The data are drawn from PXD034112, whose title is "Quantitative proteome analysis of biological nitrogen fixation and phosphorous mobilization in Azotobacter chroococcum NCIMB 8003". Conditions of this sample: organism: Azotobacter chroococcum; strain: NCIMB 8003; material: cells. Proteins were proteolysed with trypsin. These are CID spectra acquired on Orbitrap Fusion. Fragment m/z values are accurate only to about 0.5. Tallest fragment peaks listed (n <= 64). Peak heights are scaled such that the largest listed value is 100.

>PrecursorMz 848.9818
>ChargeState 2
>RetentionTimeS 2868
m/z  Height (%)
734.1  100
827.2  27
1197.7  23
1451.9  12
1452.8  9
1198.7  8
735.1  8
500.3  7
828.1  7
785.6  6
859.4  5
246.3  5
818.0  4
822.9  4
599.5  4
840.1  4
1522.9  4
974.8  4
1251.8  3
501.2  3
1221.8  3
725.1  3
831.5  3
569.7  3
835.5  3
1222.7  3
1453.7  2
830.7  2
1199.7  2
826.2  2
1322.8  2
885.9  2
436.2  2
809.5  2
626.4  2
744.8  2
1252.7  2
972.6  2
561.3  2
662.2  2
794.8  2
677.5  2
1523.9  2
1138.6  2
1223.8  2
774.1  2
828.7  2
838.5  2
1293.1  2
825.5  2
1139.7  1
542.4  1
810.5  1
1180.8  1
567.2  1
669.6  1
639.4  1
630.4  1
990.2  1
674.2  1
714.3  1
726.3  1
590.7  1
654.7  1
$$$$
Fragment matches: y2 +AR = 246.3, y6 = 630.4, y8 +TQ = 859.4, y11 +PQI = 1197.7, y11++ = 599.5, y13++ +LR = 734.1, b4 = 500.3, b7 +PQI = 838.5, b11 = 1251.8, b12 +A = 1322.8, b13 +E = 1451.9, b14 +A = 1522.9, y13-H2O++ = 725.1, parent-H2O++ = 840.1, b4 iso1 = 501.2, y11 iso1 = 1198.7, b11 iso1 = 1252.7, b13 iso1 = 1452.8, b14 iso1 = 1523.9
Peptide: TELRPQITQAIAEAR
Confidence: high, 99%
Modified residues: none
Elemental formula: C72H125N23O24
Monoisotopic mass: 1695.9268 Da
Precursor mass error: +13.1 ppm
Backbone bonds with an ion: 8 of 14
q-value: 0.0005